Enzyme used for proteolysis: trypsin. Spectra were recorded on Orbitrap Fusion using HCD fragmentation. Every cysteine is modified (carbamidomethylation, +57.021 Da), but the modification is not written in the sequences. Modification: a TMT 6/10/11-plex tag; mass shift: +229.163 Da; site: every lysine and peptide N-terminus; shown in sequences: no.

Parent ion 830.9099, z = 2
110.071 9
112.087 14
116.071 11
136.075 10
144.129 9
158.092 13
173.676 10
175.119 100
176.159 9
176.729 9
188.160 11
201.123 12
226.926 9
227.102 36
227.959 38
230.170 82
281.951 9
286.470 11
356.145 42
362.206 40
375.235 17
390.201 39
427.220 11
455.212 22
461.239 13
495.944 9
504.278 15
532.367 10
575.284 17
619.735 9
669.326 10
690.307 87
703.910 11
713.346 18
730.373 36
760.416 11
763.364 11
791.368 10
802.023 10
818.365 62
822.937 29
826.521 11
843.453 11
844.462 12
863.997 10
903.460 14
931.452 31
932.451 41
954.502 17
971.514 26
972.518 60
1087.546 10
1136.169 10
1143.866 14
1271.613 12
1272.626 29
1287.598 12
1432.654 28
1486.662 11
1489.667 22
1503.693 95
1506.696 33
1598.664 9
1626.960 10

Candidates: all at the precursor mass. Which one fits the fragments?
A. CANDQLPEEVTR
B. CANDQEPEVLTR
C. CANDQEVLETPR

A, which is CANDQLPEEVTR.

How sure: 0.99
Fragment matches:
mz,ion
175.119,y1
375.235,y3
504.278,y4
730.373,y6
843.453,y7
971.514,y8
1271.613,y11
390.201,b1
461.239,b2
575.284,b3
690.307,b4
818.365,b5
931.452,b6
158.092,y1-NH3
713.346,y6-NH3
954.502,y8-NH3
362.206,a1
903.460,a6
356.145,internal PEE
455.212,internal PEEV
112.087,immonium R-NH3
230.170,whole tag
844.462,y7 iso1